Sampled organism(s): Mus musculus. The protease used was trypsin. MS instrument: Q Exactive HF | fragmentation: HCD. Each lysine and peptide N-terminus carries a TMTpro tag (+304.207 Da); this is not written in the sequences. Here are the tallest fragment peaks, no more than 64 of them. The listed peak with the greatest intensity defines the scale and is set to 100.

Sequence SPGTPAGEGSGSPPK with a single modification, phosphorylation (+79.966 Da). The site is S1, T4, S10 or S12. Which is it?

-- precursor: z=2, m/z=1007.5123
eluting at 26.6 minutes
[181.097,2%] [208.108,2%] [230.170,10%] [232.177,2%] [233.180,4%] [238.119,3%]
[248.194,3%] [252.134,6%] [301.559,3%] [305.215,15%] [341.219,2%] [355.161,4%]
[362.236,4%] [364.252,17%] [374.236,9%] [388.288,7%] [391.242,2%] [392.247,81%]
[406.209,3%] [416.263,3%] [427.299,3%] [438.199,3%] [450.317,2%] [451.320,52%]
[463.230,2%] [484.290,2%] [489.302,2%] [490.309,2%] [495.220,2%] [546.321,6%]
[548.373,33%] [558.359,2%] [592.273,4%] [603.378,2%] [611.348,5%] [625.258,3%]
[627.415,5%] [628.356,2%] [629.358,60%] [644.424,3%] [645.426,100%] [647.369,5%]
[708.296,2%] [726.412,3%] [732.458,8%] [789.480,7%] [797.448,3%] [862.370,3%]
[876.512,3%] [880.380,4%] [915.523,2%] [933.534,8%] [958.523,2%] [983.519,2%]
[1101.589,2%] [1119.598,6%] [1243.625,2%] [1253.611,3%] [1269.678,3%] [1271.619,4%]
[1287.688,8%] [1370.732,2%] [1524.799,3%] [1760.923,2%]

The ions b1 at 392.247, b2 at 489.302 and b3 at 546.321 fit T4 and not S1. Modification at T4 explains y7 at 933.534, y9 at 1119.598 and y11 at 1287.688; modification at S10 does not. Fits T4, not S12: y4 at 732.458, y7 at 933.534 and y11 at 1287.688. T4 is the site: SPGT[+79.9663]PAGEGSGSPPK.

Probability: 99%
Identified fragments: cleaved tag at 305.215; internal PAGE at 355.161; a1 at 364.252; b1 at 392.247; y1 at 451.320; b2 at 489.302; b3 at 546.321; y2 at 548.373; y3-18 at 627.415; b4-98 at 629.358; y3 at 645.426; b5-98 at 726.412; y4 at 732.458; y5 at 789.480; b6-98 at 797.448; y6 at 876.512; y7-18 at 915.523; y7 at 933.534; precursor-98^2 at 958.523; b8-98 at 983.519; y9-18 at 1101.589; y9 at 1119.598; y11-18 at 1269.678; b12-98 at 1271.619; y11 at 1287.688; y12-98 at 1370.732; y14-98 at 1524.799